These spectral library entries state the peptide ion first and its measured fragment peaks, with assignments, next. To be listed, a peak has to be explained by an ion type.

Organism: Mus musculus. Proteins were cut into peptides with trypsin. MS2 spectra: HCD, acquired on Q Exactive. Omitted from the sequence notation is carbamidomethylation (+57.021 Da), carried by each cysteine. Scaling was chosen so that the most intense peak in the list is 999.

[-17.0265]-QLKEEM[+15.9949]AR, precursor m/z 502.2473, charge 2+
84.045 174 a1
84.081 958 imm(K-NH3)
86.097 999 imm(L/I)
101.071 105 imm(Q)
102.055 79 imm(E)
175.118 259 y1
197.128 176 a2
246.155 74 y2
329.192 94 y3-CH4SO
358.190 89 y6-CH4SO^2
390.188 145 y6^2
458.234 209 y4-CH4SO
470.246 355 p-CH4SO^2
482.259 91 b4
522.231 151 y4
587.278 353 y5-CH4SO
651.276 247 y5
ID confidence: 99%

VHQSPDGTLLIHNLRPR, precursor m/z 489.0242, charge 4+
175.118 283 y1
199.180 143 int. LL-CO
213.086 123 int. PD
215.139 64 int. TL
227.175 59 int. LL
237.134 413 b2
251.149 63 int. IH
266.124 147 int. HQ
272.171 115 y2
328.202 56 y5^2
335.146 76 int. HQS-H2O
353.157 127 int. HQS
365.193 215 b3
388.220 224 y6-NH3^2
396.732 506 y6^2
444.762 57 y7-NH3^2
452.224 242 b4
453.274 671 y7^2
501.304 76 y8-NH3^2
509.816 999 y8^2
566.358 433 y9^2
616.881 80 y10^2
636.385 60 y11-H2O^2
636.887 72 y11-H2O^2+i
638.372 197 y5-NH3
645.391 233 y11^2
655.399 108 y5
693.900 66 y12-H2O^2
694.403 66 y12-H2O^2+i
702.906 124 y12^2
721.325 100 b7
775.430 113 y6-NH3
792.458 108 y6
804.359 128 b8-H2O
822.372 101 b8
ID confidence: 99%

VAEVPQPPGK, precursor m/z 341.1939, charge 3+
72.081 999 imm(V)
84.045 806 imm(E-H2O)
84.081 480 imm(K-NH3)
101.071 358 imm(Q)
102.055 109 imm(E)
127.086 98 int. PG-CO
129.102 358 y1-H2O
130.086 143 y1-NH3
143.118 191 a2
147.113 187 y1
155.081 90 int. PG
169.133 90 int. VP-CO
171.112 480 b2
173.092 192 int. AE-CO
187.107 276 y2-NH3
197.129 81 int. VP
198.123 65 int. PQ-CO
199.623 114 y4^2
201.087 200 int. AE
201.123 81 int. EV-CO
204.134 294 y2
226.118 314 int. PQ
229.118 82 int. EV
272.160 71 a3
283.177 62 y3-H2O
300.155 904 b3
301.187 790 y3
371.227 197 a4
397.207 70 int. AEVP
398.240 860 y4
399.220 268 b4
509.272 86 y5-NH3
ID confidence: 99%